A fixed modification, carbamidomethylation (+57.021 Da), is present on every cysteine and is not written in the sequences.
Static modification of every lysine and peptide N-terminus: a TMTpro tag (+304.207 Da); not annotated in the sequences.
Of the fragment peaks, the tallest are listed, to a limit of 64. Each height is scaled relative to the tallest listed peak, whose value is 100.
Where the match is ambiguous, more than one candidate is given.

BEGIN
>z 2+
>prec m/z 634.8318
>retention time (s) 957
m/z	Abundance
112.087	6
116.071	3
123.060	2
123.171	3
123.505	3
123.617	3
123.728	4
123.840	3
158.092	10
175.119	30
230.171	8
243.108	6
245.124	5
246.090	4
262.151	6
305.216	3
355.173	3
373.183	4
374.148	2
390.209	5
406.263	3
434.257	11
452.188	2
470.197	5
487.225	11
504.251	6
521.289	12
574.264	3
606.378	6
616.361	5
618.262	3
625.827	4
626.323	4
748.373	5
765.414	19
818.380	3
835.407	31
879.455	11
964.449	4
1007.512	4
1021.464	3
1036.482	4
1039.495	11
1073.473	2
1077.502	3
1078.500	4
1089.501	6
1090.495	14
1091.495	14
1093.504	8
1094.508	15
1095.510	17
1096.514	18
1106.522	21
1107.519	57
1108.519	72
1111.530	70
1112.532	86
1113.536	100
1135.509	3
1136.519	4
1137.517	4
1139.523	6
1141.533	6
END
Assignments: y1 = 175.119; y2 = 262.151; y3 = 390.209; y4 = 504.251; y6 = 748.373; y7 = 835.407; b1 = 434.257; b2 = 521.289; b4 = 765.414; b5 = 879.455; b6 = 1007.512; y1-NH3 = 158.092; y2-NH3 = 245.124; y3-NH3 = 373.183; y4-NH3 = 487.225; y5-NH3 = 618.262; y7-NH3 = 818.380; b3-H2O = 616.361; a1 = 406.263; a3 = 606.378; parent-H2O 2+ = 625.827; parent-NH3 2+ = 626.323; internal MNQ = 374.148; imm(R-NH3) = 112.087; whole tag = 305.216
Peptide call: ESLMNQSR
Probability correct: 99%
Chemical formula: C45[13C]7H90N14[15N]2O18S
Calculated monoisotopic mass: 1267.6515 Da
Matched intensity: 26%
Bonds covered: 6 of 7
Protein match: COMM domain-containing protein 1 (COMMD1, Q8N668)
Protein's organism: Homo sapiens
Precursor neutral mass: 1267.649 Da

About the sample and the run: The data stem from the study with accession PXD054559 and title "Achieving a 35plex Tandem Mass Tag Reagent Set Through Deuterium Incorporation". The sample under study is from Homo sapiens. Recorded for this sample: material: cells. Enzyme: trypsin. Fragmentation type: HCD.